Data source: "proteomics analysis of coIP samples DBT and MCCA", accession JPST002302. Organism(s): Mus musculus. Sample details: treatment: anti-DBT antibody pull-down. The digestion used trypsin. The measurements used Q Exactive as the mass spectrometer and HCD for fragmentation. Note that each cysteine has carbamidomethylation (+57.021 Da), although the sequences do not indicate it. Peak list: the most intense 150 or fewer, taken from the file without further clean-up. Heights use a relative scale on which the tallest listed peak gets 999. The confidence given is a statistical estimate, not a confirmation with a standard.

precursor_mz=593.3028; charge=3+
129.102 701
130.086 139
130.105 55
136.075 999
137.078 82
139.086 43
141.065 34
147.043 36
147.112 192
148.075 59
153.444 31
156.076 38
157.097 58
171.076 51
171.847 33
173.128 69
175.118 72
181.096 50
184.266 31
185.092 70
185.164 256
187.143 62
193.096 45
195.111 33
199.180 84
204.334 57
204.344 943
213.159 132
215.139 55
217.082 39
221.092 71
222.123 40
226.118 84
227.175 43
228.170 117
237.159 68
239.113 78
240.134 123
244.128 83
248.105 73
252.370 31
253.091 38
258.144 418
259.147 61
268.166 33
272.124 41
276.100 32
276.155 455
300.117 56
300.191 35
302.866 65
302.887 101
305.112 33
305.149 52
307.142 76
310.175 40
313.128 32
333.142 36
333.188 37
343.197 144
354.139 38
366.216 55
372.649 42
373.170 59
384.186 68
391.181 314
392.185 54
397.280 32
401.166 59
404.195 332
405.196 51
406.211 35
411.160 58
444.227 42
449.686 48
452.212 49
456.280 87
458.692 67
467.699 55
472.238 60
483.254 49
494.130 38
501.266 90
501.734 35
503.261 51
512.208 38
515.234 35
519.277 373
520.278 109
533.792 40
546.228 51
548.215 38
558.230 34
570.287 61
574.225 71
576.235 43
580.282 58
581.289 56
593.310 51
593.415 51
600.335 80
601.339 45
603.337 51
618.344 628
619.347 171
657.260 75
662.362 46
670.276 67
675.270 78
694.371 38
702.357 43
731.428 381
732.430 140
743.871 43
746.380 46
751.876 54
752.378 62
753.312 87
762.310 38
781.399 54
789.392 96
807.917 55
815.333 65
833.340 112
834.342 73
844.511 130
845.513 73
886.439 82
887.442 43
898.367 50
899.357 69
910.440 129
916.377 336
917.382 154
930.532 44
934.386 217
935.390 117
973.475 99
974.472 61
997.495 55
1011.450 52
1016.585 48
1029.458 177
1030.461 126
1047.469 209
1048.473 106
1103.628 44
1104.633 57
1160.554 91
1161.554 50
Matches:
1) YGTDHTSATLIVKDEK - very strong, 99%
Theoretical neutral mass: 1776.8894 Da; Mass error: -1.6 ppm; Cleavages seen: 13 of 15; From protein: Titin (Ttn, A2ASS6); Residues: 1789-1804; Organism: Mus musculus
Annotation: [(147.112, "y1"), (276.155, "y2"), (391.181, "y3"), (519.277, "y4"), (618.344, "y5"), (731.428, "y6"), (366.216, "y6^2+"), (844.511, "y7"), (1103.628, "y10"), (807.917, "y15^2+"), (221.092, "b2"), (574.225, "b5"), (675.270, "b6"), (762.310, "b7"), (833.340, "b8"), (934.386, "b9"), (467.699, "b9^2+"), (1047.469, "b10"), (1160.554, "b11"), (751.876, "b14^2+"), (129.102, "y1-H2O"), (130.086, "y1-NH3"), (258.144, "y2-H2O"), (373.170, "y3-H2O"), (501.266, "y4-H2O"), (600.335, "y5-H2O"), (662.362, "y12-H2O^2+"), (657.260, "b6-H2O"), (372.649, "b7-H2O^2+"), (815.333, "b8-H2O"), (916.377, "b9-H2O"), (458.692, "b9-H2O^2+"), (1029.458, "b10-H2O"), (515.234, "b10-H2O^2+"), (193.096, "a2"), (546.228, "a5"), (185.164, "internal IV-CO"), (187.143, "internal TL-CO"), (199.180, "internal LI-CO"), (213.159, "internal IV"), (215.139, "internal TL"), (217.082, "internal TD"), (227.175, "internal LI"), (228.170, "internal VK"), (239.113, "internal HT"), (244.128, "internal KD"), (253.091, "internal DH"), (343.197, "internal VKD"), (354.139, "internal TDH"), (411.160, "internal GTDH"), (456.280, "internal IVKD"), (472.238, "internal VKDE"), (136.075, "imm Y"), (130.105, "y1-H2O M+1"), (137.078, "imm Y M+1"), (259.147, "y2-H2O M+1"), (392.185, "y3 M+1"), (520.278, "y4 M+1"), (601.339, "y5-H2O M+1"), (619.347, "y5 M+1"), (732.430, "y6 M+1"), (752.378, "b14^2+ M+1"), (834.342, "b8 M+1"), (845.513, "y7 M+1"), (917.382, "b9-H2O M+1"), (935.390, "b9 M+1"), (1030.461, "b10-H2O M+1"), (1048.473, "b10 M+1"), (1104.633, "y10 M+1"), (1161.554, "b11 M+1")]